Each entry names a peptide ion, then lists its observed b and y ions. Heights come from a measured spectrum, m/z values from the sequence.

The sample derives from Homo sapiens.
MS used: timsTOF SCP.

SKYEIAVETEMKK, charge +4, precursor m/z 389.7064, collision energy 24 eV
216.134 69 b2
318.673 100 y5^2
379.198 88 b3
508.240 84 b4
621.324 51 b5
636.339 46 y5
765.381 40 y6

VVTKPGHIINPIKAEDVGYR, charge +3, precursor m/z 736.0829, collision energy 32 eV
416.756 100 b8^2
428.287 48 b4
469.241 82 y8^2
494.272 49 y4
574.309 91 y10^2
578.846 69 b11^2
609.299 39 y5
631.330 69 y11^2
635.388 77 b12^2
699.435 75 b13^2
719.420 87 b7
738.342 50 y6
809.379 72 y7
856.988 68 b16^2
889.981 43 y16^2
937.474 15 y8
954.029 87 y17^2
1004.552 81 y18^2
1059.631 42 b10
1261.654 43 y11

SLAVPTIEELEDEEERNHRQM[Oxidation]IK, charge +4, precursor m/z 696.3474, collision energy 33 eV
272.160 93 b3
371.229 100 b4
407.232 8 y3
549.801 38 y8^2
614.322 88 y9^2
743.365 75 y11^2
800.878 53 y12^2
921.942 59 y14^2
986.463 61 y15^2
1050.984 42 y16^2
1107.526 66 y17^2
1158.050 30 y18^2
1206.577 65 y19^2

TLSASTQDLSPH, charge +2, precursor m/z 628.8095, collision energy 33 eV
253.130 57 y2
561.288 100 b6
568.273 64 y5
696.331 66 y6
797.379 81 y7
884.411 59 y8
1042.480 48 y10

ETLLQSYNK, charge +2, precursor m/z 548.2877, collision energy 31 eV
424.219 46 y3
511.251 84 y4
585.324 100 b5
639.310 25 y5
752.394 43 y6
865.478 57 y7
949.463 23 b8
966.525 35 y8

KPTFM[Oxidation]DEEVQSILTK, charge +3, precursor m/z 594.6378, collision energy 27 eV
226.155 36 b2
327.203 45 b3
345.213 58 y6^2
361.245 76 y3
368.670 77 b6^2
394.747 61 y7^2
433.192 100 b7^2
474.271 59 b4
474.329 25 y4
497.713 73 b8^2
547.247 62 b9^2
561.361 39 y5
611.276 66 b10^2
621.307 25 b5
654.821 60 y11^2
689.419 94 y6
711.334 45 b12^2
736.333 49 b6
788.488 37 y7
865.376 42 b7
994.419 49 b8
1046.573 29 y9

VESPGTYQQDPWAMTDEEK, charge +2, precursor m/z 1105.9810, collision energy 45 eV
276.155 44 y2
316.150 37 b3
405.198 43 y3
413.203 24 b4
470.225 31 b5
520.225 28 y4
571.272 26 b6
621.273 36 y5
734.336 37 b7
752.313 23 y6
823.350 58 y7
862.394 28 b8
1009.430 31 y8
1105.480 31 b10
1106.482 100 y9
1221.509 34 y10
1349.568 31 y11
1459.649 13 b13
1691.737 23 b15